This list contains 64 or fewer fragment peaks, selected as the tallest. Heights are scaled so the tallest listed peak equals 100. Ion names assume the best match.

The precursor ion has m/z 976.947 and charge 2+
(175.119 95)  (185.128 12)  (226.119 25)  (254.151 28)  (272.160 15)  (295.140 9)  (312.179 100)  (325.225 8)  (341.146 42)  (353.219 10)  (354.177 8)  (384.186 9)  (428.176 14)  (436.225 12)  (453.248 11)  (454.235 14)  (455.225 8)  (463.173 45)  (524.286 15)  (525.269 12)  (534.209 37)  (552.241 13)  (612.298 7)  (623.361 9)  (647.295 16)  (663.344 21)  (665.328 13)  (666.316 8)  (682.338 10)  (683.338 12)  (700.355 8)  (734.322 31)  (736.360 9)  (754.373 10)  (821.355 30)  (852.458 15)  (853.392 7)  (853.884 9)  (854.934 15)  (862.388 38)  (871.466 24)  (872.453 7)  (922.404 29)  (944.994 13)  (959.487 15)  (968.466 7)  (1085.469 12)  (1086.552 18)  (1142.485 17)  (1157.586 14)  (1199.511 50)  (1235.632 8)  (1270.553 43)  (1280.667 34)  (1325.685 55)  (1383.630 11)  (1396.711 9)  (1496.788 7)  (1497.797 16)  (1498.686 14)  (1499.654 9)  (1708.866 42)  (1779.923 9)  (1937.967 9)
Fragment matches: 175.119 = y(1) +R; 312.179 = y(2) +H; 463.173 = y(3) +C[Trioxidation]; 534.209 = y(4) +A; 647.295 = y(5) +L; 734.322 = y(6) +S; 821.355 = y(7) +S; 922.404 = y(8) +T; 1085.469 = y(9) +Y; 1142.485 = y(10) +G; 1199.511 = y(11) +G; 1270.553 = y(12) +A; 1383.630 = y(13) +L; 862.388 = y(16)(2+) +PQD; 455.225 = b(5); 683.338 = b(7) +DL; 754.373 = b(8) +A; 853.392 = y(16)-H2O(2+); 853.884 = y(16)-NH3(2+); 552.241 = b(6)-H2O; 665.328 = b(7)-H2O; 666.316 = b(7)-NH3; 736.360 = b(8)-H2O; 185.128 = LA internal; 226.119 = PQ internal; 254.151 = SLA-H2O internal; 272.160 = SLA internal; 341.146 = PQD internal; 384.186 = ASPQ internal; 428.176 = SPQD internal; 525.269 = PQDLA internal
Best hit: AASPQDLAGGYTSSLAC[Trioxidation]HR
P(correct): 0.90
Chemical formula: C79H125N25O31S
Calculated mass: 1951.8694 Da
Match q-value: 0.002
Protein: CDK-activating kinase assembly factor MAT1 (MNAT1, P51948)
Protein positions: 277-295
Neutral mass: 1951.879 Da
Order taken from the database: A1-S3, P4-Q5

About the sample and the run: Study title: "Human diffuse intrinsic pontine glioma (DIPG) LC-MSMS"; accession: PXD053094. The material is from Homo sapiens. Conditions of this sample: material: anti-Flag immunoprecipitate from whole-cell lysate; extract: Flag affinity pull-down, SDS-PAGE gel bands. Protein digestion was performed with trypsin. MS/MS on Q Exactive HF, fragmentation by HCD.